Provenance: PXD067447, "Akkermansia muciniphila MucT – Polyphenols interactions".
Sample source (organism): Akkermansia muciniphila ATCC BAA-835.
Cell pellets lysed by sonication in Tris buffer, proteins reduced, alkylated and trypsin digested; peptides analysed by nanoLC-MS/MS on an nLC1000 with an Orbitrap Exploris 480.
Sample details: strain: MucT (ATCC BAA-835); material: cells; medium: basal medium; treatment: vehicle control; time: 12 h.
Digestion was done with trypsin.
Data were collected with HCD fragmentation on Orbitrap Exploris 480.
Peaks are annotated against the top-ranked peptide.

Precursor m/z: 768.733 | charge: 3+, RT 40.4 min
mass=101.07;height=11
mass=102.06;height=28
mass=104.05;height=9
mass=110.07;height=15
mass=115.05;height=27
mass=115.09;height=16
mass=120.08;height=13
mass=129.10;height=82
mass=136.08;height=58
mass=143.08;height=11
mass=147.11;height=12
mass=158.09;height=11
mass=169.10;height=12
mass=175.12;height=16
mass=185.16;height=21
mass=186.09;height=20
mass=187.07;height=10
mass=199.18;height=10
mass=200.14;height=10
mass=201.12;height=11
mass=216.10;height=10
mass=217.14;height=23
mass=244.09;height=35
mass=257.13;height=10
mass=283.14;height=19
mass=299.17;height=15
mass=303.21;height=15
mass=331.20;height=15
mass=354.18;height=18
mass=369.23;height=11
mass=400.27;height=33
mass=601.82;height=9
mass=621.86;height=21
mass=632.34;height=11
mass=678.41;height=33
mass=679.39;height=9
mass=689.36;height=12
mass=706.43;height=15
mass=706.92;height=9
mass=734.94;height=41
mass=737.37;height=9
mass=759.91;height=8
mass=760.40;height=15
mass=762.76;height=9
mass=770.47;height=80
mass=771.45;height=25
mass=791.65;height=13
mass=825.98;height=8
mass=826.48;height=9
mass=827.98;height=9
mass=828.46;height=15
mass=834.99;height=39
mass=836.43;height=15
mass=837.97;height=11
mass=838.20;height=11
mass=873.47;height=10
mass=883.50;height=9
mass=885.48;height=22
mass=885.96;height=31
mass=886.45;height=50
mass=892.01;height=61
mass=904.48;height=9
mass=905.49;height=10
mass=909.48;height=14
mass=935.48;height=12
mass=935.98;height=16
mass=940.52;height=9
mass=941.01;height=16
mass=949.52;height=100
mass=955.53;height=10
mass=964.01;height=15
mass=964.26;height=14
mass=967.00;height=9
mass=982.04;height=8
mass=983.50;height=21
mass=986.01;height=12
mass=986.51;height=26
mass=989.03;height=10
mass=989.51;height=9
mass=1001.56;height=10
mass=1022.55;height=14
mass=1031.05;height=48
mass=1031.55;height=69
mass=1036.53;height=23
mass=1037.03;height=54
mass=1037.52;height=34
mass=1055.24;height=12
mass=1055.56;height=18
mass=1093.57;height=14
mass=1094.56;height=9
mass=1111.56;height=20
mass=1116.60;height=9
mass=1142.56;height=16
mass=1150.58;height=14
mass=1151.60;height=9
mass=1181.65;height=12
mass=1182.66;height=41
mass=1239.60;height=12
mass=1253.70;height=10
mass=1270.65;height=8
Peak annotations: {"102.06": "imm E", "115.05": "b2+", "129.10": "y1-H2O+", "136.08": "imm Y", "147.11": "y1+", "216.10": "a3+", "244.09": "b3+", "303.21": "y2+", "621.86": "y10++", "678.41": "y11++", "734.94": "y12++", "770.47": "y13++", "825.98": "y14-H2O++", "826.48": "y14-NH3++", "834.99": "y14++", "883.50": "y15-NH3++", "892.01": "y15++", "940.52": "y16-H2O++", "941.01": "y16-NH3++", "949.52": "y16++", "1031.05": "y17++", "1031.55": "y17++ 13C"}
ID: GGEYDNEALIAEILELRDRK
Certainty: 99%
Molecular formula: C99H162N28O35 | Calculated mass: 2303.1757 Da | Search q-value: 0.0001 | Protein match: oligopeptidase A (Amuc_2167, B2UPU6) | Protein positions: 251-270 | Stretches of unproven order: A11-D18